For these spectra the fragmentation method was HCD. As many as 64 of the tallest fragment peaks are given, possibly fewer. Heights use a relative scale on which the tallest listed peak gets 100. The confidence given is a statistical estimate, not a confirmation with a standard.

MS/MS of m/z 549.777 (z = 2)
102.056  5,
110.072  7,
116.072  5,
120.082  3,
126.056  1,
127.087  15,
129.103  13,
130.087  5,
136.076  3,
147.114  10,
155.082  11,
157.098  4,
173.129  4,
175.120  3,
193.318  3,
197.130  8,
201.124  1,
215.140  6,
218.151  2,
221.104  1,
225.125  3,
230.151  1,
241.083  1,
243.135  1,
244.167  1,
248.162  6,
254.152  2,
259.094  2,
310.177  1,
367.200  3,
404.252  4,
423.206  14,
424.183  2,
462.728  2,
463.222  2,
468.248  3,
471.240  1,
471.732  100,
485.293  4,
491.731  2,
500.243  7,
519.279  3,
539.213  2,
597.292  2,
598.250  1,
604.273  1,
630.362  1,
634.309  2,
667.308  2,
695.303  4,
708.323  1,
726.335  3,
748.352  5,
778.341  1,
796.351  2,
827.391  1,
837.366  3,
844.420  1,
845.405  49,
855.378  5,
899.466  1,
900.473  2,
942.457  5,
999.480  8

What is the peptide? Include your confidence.
VGPPNDN(deam)GVTK, 99%

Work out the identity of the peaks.
127.09: internal GP-CO; 129.10: a_2; 130.09: y_1-NH3; 147.11: y_1; 155.08: internal GP; 157.10: b_2; 173.13: internal VT-CO; 201.12: internal VT; 230.15: y_2-H2O; 248.16: y_2; 254.15: b_3; 404.25: y_4; 423.21: y_8++; 424.18: internal PPND; 462.73: y_9-H2O++; 463.22: y_9-NH3++; 471.73: y_9++; 491.73: y_10-NH3++; 500.24: y_10++; 519.28: y_5; 539.21: internal PPNDN(deam); 598.25: internal PNDN(deam)GV; 634.31: y_6; 667.31: a_7; 695.30: b_7; 748.35: y_7; 827.39: y_8-H2O; 845.41: y_8; 942.46: y_9; 999.48: y_10

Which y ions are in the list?
y1, y2, y4, y5, y6, y7, y8, y9 and y10.

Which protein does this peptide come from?
Alpha-amylase 1A (AMY1A, P0DUB6), residues 373 to 383 (shared; other genes: 2).

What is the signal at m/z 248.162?
That peak, m/z 248.162, is y_2: the last 2 residues (TK), charge 1+.

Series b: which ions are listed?
b2, b3 and b7.